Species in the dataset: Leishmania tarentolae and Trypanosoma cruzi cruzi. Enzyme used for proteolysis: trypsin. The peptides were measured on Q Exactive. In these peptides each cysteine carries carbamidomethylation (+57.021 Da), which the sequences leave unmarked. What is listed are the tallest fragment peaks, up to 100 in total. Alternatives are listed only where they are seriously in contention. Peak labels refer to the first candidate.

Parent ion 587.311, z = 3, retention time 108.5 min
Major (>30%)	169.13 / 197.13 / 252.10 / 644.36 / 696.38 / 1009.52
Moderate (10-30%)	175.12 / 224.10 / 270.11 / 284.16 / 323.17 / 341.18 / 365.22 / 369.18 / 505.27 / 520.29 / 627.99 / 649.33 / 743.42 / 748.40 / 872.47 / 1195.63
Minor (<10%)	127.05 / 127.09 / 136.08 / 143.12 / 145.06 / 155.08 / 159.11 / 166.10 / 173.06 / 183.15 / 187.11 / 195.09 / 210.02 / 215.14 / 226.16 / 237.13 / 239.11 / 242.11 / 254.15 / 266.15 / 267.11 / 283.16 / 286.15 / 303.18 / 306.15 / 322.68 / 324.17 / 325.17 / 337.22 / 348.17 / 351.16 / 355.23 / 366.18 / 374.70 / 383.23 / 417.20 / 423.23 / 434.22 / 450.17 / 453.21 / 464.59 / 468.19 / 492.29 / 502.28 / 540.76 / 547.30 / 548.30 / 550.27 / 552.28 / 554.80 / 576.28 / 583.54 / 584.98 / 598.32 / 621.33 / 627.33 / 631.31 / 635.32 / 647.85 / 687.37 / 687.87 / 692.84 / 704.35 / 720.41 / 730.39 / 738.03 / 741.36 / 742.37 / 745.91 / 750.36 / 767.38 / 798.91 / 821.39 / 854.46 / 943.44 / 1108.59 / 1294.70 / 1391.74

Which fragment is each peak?
y1 +R 175.12, y2 +Q 303.18, y3 +M 434.22, y4 +L 547.30, y5 +P 644.36, y5^2 322.68, y6 +V 743.42, y7 +E 872.47, y8 +H 1009.52, y8^2 505.27, y9 +V 1108.59, y9^2 554.80, y10 +S 1195.63, y10^2 598.32, y11 +V 1294.70, y11^2 647.85, y12 +P 1391.74, y12^2 696.38, y13^2 +V 745.91, b2 +N(+0.98)G 173.06, b3 +P 270.11, b4 +V 369.18, y2-NH3 286.15, y3-NH3 417.20, y5-NH3 627.33, y7-H2O 854.46, y12-H2O^2 687.37, b3-H2O 252.10, b4-H2O 351.16, a2 145.06, a3 242.11, a4 341.18, int. GP-CO 127.09, int. GP 155.08, int. VS-CO 159.11, int. PV-CO 169.13, int. VS 187.11, int. PV 197.13, int. VH 237.13, int. HE-CO 239.11, int. GPV 254.15, int. PVS-H2O 266.15, int. HE 267.11, int. PVS 284.16, int. VHE-H2O 348.17, int. VHE 366.18, int. VPVS 383.23, int. VSVH 423.23, int. SVHE 453.21, int. PVSVH 520.29, int. PVSVHE 649.33, y12-H2O^2+i 687.87

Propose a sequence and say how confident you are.
N(+0.98)GPVPVSVHEVPLMQR
ID confidence: near certain, 98%

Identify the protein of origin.
Uncharacterized protein (LtaPh_1507700, A0A640KDV4, Leishmania tarentolae), residues 189 to 204.

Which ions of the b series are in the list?
b2, b3 and b4.

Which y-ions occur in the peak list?
y1, y2, y3, y4, y5, y6, y7, y8, y9, y10, y11, y12 and y13.

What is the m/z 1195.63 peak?
m/z 1195.63 represents y10, namely the last 10 residues (SVHEVPLMQR), charge 1+.